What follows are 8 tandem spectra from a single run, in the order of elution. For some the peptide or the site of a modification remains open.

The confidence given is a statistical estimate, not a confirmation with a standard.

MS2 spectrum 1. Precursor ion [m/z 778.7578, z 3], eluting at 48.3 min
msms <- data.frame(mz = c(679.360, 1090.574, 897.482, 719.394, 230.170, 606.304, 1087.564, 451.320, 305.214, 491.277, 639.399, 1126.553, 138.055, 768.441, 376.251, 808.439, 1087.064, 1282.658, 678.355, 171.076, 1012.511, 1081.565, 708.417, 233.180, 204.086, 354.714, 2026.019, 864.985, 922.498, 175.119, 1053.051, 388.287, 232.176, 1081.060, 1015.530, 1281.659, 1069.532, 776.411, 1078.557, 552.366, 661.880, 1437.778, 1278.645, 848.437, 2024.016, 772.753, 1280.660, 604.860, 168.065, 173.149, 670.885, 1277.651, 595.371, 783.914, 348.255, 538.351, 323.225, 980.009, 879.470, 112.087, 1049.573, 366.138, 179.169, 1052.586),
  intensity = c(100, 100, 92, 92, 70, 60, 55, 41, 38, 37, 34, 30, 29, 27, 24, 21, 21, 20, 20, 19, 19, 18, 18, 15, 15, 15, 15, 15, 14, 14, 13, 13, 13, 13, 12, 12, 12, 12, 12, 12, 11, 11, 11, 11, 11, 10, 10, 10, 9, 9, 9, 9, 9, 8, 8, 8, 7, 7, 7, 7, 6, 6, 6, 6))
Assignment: (tmtpro)-ADDLGK(tmtpro)GGN(deam)EESTK(tmtpro)
Certainty: 99%
Monoisotopic mass: 2333.2532 Da
Protein's organism: Homo sapiens
Labelled peaks: 897.48 = y5; 719.39 = b4; 606.30 = b3; 451.32 = y1; 305.21 = tag ion; 491.28 = b2; 639.40 = y3; 1126.55 = y8; 768.44 = y4; 376.25 = b1; 808.44 = y10^2; 1012.51 = y6; 864.99 = y11^2; 922.50 = y12^2; 1069.53 = y7; 776.41 = b5; 552.37 = y2; 661.88 = b8^2; 1437.78 = b9; 848.44 = b11^2; 772.75 = prec-18^3; 604.86 = b6^2; 783.91 = b10^2; 348.26 = a1; 980.01 = y13^2; 879.47 = y5-18

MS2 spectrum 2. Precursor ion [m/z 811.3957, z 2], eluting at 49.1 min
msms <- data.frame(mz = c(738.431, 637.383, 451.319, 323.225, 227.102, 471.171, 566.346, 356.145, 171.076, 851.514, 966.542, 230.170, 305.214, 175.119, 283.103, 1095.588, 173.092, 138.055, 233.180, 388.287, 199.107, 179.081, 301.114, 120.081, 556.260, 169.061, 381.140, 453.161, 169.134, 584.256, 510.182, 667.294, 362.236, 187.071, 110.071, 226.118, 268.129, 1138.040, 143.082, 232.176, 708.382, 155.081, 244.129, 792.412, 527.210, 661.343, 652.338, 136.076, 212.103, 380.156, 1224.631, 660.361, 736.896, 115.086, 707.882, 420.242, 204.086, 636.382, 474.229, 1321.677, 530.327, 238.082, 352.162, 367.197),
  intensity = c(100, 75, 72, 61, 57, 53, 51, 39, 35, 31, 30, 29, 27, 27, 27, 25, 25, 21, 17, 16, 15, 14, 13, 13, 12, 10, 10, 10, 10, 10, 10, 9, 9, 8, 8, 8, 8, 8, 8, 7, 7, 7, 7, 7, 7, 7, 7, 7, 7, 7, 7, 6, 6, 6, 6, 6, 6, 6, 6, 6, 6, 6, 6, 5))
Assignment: EGNPEEDLTADK(tmtpro)
Certainty: 99%
Monoisotopic mass: 1620.7804 Da
Protein's organism: Homo sapiens
Labelled peaks: 738.43 = y4; 637.38 = y3; 451.32 = y1; 227.10 = int PE; 471.17 = int PEED; 566.35 = y2; 356.15 = int PEE; 851.51 = y5; 966.54 = y6; 305.21 = tag ion; 283.10 = b3-18; 1095.59 = y7; 173.09 = int TA; 199.11 = int PE-28; 301.11 = b3; 169.06 = b2-18; 381.14 = b4-17; 584.26 = int PEEDL; 510.18 = b5-17; 187.07 = b2; 155.08 = int TA-18; 527.21 = b5; 661.34 = y9^2; 652.34 = y9-18^2; 212.10 = int NP; 380.16 = b4-18; 1224.63 = y8; 1321.68 = y9

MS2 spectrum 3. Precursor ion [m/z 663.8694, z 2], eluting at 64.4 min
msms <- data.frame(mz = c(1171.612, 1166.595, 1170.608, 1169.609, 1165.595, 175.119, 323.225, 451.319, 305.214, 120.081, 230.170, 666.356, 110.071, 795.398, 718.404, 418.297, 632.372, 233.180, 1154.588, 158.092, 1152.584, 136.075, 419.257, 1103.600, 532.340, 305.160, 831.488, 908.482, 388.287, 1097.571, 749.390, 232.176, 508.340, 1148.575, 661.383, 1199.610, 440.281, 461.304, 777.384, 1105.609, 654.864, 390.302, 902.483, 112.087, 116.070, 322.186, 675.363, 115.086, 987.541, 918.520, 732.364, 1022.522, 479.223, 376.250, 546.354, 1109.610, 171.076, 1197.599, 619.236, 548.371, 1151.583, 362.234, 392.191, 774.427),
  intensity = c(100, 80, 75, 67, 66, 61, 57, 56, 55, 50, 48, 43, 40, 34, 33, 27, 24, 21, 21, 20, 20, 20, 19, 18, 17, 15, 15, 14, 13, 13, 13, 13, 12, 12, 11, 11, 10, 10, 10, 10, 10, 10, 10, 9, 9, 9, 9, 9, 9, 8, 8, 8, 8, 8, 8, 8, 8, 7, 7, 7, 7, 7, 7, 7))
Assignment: (tmtpro)-NLQ(deam)GISSFR
Certainty: 99%
Monoisotopic mass: 1325.7264 Da
Protein's organism: Homo sapiens
Labelled peaks: 175.12 = y1; 305.21 = tag ion; 120.08 = F immonium; 666.36 = y6; 795.40 = y7; 718.40 = b4; 158.09 = y1-17; 419.26 = b1; 532.34 = b2; 305.16 = y2-17; 831.49 = b5; 908.48 = y8; 661.38 = b3; 777.38 = y7-18; 654.86 = prec-18^2; 112.09 = R-17 immonium; 322.19 = y2; 987.54 = b7-18; 918.52 = b6; 479.22 = y4-17; 392.19 = y3-17

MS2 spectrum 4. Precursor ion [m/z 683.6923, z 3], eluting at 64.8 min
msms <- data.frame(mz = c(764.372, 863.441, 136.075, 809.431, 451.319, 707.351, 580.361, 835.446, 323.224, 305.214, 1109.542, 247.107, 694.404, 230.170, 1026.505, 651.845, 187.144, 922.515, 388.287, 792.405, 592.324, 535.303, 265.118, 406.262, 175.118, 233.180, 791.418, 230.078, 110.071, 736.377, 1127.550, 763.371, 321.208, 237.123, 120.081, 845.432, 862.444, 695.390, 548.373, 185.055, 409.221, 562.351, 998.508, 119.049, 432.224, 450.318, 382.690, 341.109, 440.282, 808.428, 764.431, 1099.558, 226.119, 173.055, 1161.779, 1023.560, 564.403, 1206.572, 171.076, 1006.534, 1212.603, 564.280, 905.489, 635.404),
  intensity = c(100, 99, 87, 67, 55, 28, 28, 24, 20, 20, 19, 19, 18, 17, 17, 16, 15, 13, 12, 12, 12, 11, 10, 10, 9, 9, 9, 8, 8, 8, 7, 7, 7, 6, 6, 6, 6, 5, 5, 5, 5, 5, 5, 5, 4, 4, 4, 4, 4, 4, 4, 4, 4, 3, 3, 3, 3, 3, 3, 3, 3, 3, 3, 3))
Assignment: (tmtpro)-TEGDGVYTLNN(deam)EK(tmtpro)
Certainty: 60%
Also possible: (tmtpro)-TEGDGVYTLN(deam)NEK(tmtpro) - 40%
Positional isomers that this scan does not fully resolve.
Protein's organism: Homo sapiens
Labelled peaks for the leading candidate: 764.37 = b5; 863.44 = b6; 136.08 = Y immonium; 809.43 = y4; 451.32 = y1; 707.35 = b4; 580.36 = y2; 835.45 = a6; 305.21 = tag ion; 1109.54 = b8-18; 247.11 = int YT-18; 1026.51 = b7; 922.52 = y5; 792.41 = y4-17; 592.32 = b3; 535.30 = b2; 265.12 = int YT; 406.26 = b1; 791.42 = y4-18; 230.08 = int NN(deam); 736.38 = a5; 1127.55 = b8; 237.12 = int YT-28; 845.43 = b6-18; 695.39 = y3; 562.35 = y2-18; 998.51 = a7; 1099.56 = a8; 173.06 = int GD; 1023.56 = y6; 1006.53 = y6-17; 905.49 = y5-17

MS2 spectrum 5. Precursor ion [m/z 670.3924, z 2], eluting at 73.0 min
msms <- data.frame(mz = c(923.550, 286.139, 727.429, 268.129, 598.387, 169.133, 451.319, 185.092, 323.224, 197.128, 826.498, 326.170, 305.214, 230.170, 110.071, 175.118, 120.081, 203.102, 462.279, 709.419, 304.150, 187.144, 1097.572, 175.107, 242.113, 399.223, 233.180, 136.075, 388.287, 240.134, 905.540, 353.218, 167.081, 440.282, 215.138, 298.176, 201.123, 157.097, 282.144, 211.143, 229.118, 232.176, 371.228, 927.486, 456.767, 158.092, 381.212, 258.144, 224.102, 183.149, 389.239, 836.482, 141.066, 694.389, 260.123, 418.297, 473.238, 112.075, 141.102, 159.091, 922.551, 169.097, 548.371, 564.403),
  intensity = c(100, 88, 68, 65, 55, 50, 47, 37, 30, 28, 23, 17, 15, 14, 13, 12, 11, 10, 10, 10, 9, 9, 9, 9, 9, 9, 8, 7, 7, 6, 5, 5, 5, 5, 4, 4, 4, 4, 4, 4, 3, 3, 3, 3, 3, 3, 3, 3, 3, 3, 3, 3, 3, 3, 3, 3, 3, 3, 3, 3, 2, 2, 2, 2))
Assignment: TTTLPVEFK(tmtpro)
Certainty: 99%
Monoisotopic mass: 1338.7720 Da
Protein's organism: Homo sapiens
Labelled peaks: 923.55 = y5; 286.14 = b3-18; 727.43 = y3; 598.39 = y2; 169.13 = int PV-28; 451.32 = y1; 185.09 = b2-18; 197.13 = int PV; 826.50 = y4; 326.17 = int PVE; 305.21 = tag ion; 120.08 = F immonium; 203.10 = b2; 462.28 = y5^2; 709.42 = y3-18; 304.15 = b3; 187.14 = int TL-28; 175.11 = a2; 399.22 = b4-18; 905.54 = y5-18; 215.14 = int TL; 201.12 = int VE-28; 211.14 = int LP; 229.12 = int VE; 183.15 = int LP-28; 473.24 = int PVEF

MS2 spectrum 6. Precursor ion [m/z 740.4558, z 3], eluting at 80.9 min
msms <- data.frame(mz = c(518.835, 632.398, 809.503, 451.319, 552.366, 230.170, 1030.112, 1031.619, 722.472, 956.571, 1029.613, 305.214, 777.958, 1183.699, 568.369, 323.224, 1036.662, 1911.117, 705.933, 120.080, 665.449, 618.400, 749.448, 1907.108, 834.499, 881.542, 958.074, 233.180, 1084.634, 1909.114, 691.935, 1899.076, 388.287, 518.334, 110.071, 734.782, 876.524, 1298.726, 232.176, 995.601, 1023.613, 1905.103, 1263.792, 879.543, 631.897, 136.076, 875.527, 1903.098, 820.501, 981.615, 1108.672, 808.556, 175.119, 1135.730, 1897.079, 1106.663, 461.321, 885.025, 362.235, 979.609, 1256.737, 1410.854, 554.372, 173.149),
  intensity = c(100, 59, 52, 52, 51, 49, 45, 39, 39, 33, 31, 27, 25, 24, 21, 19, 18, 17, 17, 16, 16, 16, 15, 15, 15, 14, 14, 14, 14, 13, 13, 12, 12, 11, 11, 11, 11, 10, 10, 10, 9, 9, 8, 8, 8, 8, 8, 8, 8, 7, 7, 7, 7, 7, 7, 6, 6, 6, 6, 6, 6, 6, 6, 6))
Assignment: not identified

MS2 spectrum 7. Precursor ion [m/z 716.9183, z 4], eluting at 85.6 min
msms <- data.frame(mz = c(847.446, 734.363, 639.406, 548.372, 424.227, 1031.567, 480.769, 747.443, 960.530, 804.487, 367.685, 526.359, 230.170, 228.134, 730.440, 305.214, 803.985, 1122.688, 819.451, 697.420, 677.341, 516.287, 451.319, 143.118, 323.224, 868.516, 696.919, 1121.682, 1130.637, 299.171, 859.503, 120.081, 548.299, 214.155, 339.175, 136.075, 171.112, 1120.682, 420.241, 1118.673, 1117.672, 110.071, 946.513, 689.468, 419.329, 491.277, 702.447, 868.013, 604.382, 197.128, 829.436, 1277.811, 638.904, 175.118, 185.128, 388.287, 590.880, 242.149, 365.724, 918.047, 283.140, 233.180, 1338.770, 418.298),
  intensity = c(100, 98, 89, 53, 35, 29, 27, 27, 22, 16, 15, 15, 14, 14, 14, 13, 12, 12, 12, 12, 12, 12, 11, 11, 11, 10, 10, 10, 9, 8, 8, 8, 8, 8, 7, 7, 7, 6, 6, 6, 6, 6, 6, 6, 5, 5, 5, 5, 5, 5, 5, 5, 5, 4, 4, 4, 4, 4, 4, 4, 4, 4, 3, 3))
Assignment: (tmtpro)-DAGEGLLAVQITDPE(me)GK(tmtpro)PK(tmtpro)
Certainty: 55%
Labelled peaks: 847.45 = b6; 734.36 = b5; 639.41 = y6^2; 548.37 = y2; 1031.57 = b8; 747.44 = y8^2; 960.53 = b7; 804.49 = y9^2+i; 228.13 = int VQ; 730.44 = int PE(me)GK(tmtpro); 305.21 = tag ion; 803.99 = y9^2; 819.45 = a6; 697.42 = y7^2+i; 677.34 = b4; 451.32 = y1; 143.12 = int GL-28; 868.52 = y10^2+i; 696.92 = y7^2; 1130.64 = b9; 299.17 = int AVQ; 859.50 = y10-17^2; 548.30 = b3; 214.16 = int QI-28; 171.11 = int GL; 420.24 = b1; 491.28 = b2; 868.01 = y10^2; 829.44 = b6-18; 1277.81 = y6; 185.13 = int LA; 590.88 = y5^2; 242.15 = int QI

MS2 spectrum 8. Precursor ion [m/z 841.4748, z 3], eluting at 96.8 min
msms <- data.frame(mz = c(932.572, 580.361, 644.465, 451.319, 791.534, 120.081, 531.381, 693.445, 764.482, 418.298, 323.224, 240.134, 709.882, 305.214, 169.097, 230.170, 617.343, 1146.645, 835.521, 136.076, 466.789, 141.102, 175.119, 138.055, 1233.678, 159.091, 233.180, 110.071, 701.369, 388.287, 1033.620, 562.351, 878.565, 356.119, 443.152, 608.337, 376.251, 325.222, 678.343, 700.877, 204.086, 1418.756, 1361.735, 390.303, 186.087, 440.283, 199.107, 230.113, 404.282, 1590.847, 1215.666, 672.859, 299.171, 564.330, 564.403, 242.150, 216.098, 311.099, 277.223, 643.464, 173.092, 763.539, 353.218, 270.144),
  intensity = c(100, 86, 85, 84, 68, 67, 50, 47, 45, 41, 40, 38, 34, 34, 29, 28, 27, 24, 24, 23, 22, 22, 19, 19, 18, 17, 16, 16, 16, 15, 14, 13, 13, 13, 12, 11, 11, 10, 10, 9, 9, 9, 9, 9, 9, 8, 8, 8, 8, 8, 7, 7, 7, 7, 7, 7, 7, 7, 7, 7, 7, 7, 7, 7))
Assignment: (tmtpro)-LLLFSD(-h2o)GNSQGATPAAIEK(tmtpro)
Certainty: 80%
Labelled peaks: 932.57 = y6; 580.36 = y2; 644.47 = b3; 451.32 = y1; 791.53 = b4; 120.08 = F immonium; 531.38 = b2; 693.45 = y3; 764.48 = y4; 418.30 = b1; 240.13 = int PAA; 305.21 = tag ion; 169.10 = int PA; 1146.65 = b8; 835.52 = y5; 466.79 = y6^2; 141.10 = int PA-28; 1233.68 = b9; 1033.62 = y7; 562.35 = y2-18; 878.57 = b5; 356.12 = int SD(-h2o)GN; 1418.76 = b11; 1361.74 = b10; 390.30 = a1; 186.09 = int QG; 199.11 = int TP; 230.11 = int GAT; 1590.85 = b13; 1215.67 = b9-18; 216.10 = int SQ; 173.09 = int AT; 763.54 = a4; 353.22 = int PAAI; 270.14 = int ATP

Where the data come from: The sample analysed here came from Homo sapiens. The digest was prepared with trypsin. Instrument: Orbitrap Exploris 480; fragmentation: HCD.